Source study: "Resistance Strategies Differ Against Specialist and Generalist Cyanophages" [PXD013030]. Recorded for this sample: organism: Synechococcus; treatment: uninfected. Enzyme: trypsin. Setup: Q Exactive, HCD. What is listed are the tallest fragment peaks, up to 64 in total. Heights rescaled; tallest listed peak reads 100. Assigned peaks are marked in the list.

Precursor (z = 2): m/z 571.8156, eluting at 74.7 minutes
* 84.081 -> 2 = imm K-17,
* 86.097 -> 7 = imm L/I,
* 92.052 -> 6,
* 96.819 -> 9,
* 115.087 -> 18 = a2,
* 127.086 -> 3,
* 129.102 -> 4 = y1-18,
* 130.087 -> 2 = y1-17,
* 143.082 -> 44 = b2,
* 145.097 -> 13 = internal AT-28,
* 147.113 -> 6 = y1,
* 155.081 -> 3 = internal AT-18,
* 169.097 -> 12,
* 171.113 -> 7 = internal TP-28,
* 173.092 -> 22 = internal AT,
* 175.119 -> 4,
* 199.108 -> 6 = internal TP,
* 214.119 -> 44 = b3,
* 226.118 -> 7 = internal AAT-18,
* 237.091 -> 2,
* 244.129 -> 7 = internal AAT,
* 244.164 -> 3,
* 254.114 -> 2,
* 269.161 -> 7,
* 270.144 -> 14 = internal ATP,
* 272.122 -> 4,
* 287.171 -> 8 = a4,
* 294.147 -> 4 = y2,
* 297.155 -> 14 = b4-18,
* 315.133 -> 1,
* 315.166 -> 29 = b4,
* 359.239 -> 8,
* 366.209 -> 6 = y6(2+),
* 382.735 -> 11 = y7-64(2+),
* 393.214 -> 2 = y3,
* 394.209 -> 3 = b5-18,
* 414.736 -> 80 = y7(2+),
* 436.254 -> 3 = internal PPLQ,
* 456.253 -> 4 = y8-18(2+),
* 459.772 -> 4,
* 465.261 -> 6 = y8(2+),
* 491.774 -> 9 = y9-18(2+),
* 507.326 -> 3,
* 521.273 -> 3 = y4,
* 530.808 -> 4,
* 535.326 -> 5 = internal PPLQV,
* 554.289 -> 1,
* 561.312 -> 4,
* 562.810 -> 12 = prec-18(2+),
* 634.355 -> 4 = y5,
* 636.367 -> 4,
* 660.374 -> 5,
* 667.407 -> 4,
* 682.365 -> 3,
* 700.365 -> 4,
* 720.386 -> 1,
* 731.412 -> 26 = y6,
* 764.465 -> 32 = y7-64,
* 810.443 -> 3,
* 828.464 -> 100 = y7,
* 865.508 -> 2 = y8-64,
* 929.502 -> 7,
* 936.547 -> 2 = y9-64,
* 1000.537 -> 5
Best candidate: AAATPPLQVM[Oxidation]K (confidence 0.99)
Mods: oxidation on M10
Elemental formula: C50H87N13O15S
Calculated monoisotopic mass: 1141.6165 Da
Precursor mass error: +0.1 ppm
Share of listed intensity explained: 83%
Bond coverage: 9 of 10
Precursor neutral mass: 1141.617 Da
Order not fixed by the main ion series: none